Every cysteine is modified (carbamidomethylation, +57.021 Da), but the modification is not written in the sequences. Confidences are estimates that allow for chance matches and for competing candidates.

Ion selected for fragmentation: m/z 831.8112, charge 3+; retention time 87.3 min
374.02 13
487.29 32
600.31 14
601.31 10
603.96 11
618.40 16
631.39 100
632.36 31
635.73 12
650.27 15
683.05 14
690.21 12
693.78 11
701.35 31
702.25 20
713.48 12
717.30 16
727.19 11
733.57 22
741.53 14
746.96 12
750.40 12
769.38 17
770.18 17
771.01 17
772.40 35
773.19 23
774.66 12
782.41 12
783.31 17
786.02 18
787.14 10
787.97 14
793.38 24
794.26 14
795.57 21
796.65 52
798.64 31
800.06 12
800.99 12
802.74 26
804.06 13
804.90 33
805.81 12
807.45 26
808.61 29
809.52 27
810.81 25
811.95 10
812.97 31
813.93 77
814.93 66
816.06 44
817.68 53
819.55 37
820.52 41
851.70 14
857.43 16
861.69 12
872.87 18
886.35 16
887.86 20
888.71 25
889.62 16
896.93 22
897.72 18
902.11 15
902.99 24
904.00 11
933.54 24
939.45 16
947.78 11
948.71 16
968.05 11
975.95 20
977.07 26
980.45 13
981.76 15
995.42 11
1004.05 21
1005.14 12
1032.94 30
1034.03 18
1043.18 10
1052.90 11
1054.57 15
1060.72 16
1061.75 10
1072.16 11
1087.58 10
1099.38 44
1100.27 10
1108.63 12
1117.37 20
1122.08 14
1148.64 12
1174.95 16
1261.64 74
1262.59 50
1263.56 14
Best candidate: QKPLLIVAEDVDSEALATLILNK, confident, 99%
Modified residues: none; Monoisotopic mass: 2492.4102 Da; Precursor error: +0.6 ppm; Bonds covered: 11 of 22; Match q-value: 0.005; Precursor neutral mass: 2492.412 Da; Stretches of unproven order: Q1-V7, A8-D10, D12-E14, N22-K23
Marked peaks: 374.02 (y3), 487.29 (y4), 600.31 (y5), 603.96 (b11²⁺), 693.78 (y13²⁺), 701.35 (y6), 769.38 (b14²⁺), 772.40 (y7), 804.90 (b15²⁺), 851.70 (y16²⁺), 861.69 (b16²⁺), 896.93 (b17²⁺), 947.78 (b18²⁺), 1004.05 (b19²⁺), 1060.72 (b20²⁺), 1117.37 (b21²⁺)

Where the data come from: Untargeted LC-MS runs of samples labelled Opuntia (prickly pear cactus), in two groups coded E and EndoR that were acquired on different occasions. Cleavage enzyme: trypsin. Spectra were acquired by CID fragmentation. MS2 resolution: low (0.5 m/z tolerance).